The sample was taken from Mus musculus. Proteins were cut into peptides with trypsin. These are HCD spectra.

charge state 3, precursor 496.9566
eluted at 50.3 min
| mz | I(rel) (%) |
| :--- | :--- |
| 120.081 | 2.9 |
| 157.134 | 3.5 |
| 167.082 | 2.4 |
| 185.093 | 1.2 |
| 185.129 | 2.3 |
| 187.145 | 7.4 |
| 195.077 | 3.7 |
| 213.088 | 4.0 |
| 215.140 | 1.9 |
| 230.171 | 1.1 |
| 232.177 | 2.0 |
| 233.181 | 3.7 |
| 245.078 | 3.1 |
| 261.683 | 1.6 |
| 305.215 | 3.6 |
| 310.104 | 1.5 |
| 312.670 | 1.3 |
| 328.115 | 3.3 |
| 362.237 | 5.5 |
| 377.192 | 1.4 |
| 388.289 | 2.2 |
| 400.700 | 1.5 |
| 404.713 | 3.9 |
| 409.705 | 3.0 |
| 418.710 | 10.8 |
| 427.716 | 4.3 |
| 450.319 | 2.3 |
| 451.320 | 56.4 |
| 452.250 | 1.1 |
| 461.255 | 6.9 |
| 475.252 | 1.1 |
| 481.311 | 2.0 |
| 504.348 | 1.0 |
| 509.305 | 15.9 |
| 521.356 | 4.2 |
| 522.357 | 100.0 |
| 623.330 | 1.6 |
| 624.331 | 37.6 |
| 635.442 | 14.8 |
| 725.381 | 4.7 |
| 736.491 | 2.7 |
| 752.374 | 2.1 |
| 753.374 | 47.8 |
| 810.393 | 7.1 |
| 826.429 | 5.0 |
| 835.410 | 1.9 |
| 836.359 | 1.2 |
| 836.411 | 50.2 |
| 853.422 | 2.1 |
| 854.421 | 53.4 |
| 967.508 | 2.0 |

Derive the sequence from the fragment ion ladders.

The neutral mass of the precursor (m/z 496.9566, 3+) is 1487.848 Da.

Stepping through the y ions from the C-terminus, beginning from water plus a proton (19.018):
y1 451.320: +432.302 = K(+304.21)
y2 522.357: +71.037 = A
y3 635.442: +113.085 = L/I
y4 736.491: +101.049 = T
MH+ minus the last y ion: 752.36 = residues not identified by this step

The b-ion series, read from the N-terminus, with a start of 1.007 (one proton):
b1 362.237: +361.230 = G with the terminal +304.21
b2 509.305: +147.068 = F
b3 624.331: +115.026 = D
b4 753.374: +129.043 = E
b5 854.421: +101.047 = T
b6 967.508: +113.087 = L/I
How far from the last b ion to MH+ minus water? 503.34 = possibly A + K(+304.21)

Matched peptide: [+304.2071]-GFDETLAK[+304.2071]. Calculated mass: 1487.848 Da. The mass differences alone cannot distinguish L from I.

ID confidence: confident, 99%
Peak assignments:
m/z 522.357: y2
m/z 451.320: y1
m/z 854.421: b5
m/z 836.411: b5-18
m/z 753.374: b4
m/z 624.331: b3
m/z 509.305: b2
m/z 635.442: y3
m/z 187.145: int TL-28
m/z 362.237: b1
m/z 826.429: a5
m/z 725.381: a4
m/z 305.215: cleaved tag
m/z 157.134: int LA-28
m/z 245.078: int DE
m/z 120.081: imm F
m/z 736.491: y4
m/z 185.129: int LA
m/z 481.311: a2
m/z 967.508: b6
m/z 215.140: int TL
m/z 261.683: y2^2
m/z 504.348: y2-18